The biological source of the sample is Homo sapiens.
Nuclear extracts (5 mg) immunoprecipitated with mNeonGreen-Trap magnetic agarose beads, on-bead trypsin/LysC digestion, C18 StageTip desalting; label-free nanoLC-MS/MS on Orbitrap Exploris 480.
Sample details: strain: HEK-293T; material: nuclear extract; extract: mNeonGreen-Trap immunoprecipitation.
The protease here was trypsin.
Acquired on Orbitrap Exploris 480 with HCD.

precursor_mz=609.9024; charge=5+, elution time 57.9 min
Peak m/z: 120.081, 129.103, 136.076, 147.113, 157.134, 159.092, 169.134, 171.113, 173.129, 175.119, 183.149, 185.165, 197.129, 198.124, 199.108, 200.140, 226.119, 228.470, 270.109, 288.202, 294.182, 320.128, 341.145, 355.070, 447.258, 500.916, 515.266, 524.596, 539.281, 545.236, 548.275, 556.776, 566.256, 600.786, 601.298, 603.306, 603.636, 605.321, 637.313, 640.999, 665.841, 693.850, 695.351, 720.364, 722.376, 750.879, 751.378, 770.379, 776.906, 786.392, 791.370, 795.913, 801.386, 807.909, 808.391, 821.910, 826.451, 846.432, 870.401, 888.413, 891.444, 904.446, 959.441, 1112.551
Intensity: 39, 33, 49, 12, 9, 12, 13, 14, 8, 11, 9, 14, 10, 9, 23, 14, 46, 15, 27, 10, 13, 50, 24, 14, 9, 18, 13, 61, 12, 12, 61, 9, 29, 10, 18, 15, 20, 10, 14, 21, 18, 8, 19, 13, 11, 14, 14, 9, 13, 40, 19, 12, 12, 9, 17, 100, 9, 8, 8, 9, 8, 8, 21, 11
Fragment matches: a2 at 171.113 | b2 at 199.108 | int(PGD) at 270.109 | int(PPV) at 294.182 | y3 at 320.128 | int(PGDA) at 341.145 | b15+++ at 500.916 | b16+++ at 524.596 | y5 at 545.236 | b17+++ at 548.275 | int(PGDAPQ) at 566.256 | b12++ at 637.313 | b13++ at 693.850 | b15++ at 750.879 | b15++ iso1 at 751.378 | b16++ at 786.392 | b17++ at 821.910
Possible identities: {"TPAQLAGHMQTHLGGAAPPVPGDAPQPQPTC": "very likely"}
Theoretical neutral mass: 3044.4597 Da
Precursor error: +5.2 ppm
Bond coverage: 8 of 30
From protein: Isoform 2 of Myc-associated zinc finger protein (MAZ, P56270-2)
Position in protein: 463-493
Organism: Homo sapiens
Neutral mass: 3044.476 Da
Order taken from the database: T1-P2, A3-H12, P18-Q26, P27-Q28, P29-C31